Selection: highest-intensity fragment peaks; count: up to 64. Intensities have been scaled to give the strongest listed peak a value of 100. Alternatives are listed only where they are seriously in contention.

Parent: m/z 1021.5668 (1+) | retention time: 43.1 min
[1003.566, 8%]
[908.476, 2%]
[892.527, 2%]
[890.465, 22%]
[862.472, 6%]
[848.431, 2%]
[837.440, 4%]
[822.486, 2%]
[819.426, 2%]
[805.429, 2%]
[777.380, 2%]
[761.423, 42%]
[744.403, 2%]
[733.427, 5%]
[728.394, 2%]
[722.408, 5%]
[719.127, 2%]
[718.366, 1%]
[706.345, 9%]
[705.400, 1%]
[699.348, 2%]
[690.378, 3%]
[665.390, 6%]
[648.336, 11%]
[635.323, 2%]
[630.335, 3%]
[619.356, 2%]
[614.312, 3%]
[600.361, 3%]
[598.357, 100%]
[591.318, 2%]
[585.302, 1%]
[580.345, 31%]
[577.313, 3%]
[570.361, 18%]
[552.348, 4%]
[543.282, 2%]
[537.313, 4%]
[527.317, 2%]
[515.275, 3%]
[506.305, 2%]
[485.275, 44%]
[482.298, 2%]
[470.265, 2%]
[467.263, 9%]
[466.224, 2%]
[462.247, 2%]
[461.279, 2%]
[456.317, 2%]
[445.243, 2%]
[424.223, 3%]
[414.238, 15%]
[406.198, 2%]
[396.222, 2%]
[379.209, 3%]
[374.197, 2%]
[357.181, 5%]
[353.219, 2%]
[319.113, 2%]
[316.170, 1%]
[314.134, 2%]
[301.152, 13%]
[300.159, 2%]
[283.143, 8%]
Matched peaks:
665.390: y5
722.408: y6 +G
837.440: y7 +D
300.159: b3 +ALD
357.181: b4 +G
485.275: b5 +K
598.357: b6 +I
761.423: b7 +Y
890.465: b8 +E
406.198: y3-H2O
705.400: y6-NH3
819.426: y7-H2O
467.263: b5-H2O
580.345: b6-H2O
744.403: b7-NH3
570.361: a6
733.427: a7
862.472: a8
1003.566: parent-H2O
301.152: internal DGK
414.238: internal LDGK
Best hit: ALDGKIYEL
Estimated confidence: secure, 99%
Chemical formula: C47H76N10O15
Bond coverage: 7 of 8
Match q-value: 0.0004
Species: Homo sapiens

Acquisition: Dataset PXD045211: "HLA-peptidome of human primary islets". The sample was taken from Homo sapiens. Experimental condition: material: pancreatic islets; clinical group: non-diabetic donor; treatment: none (untreated); extract: HLA class I-bound peptides (W6/32 immunoprecipitation). The experiment did not involve protease digestion of the sample. These spectra were measured on timsTOF SCP.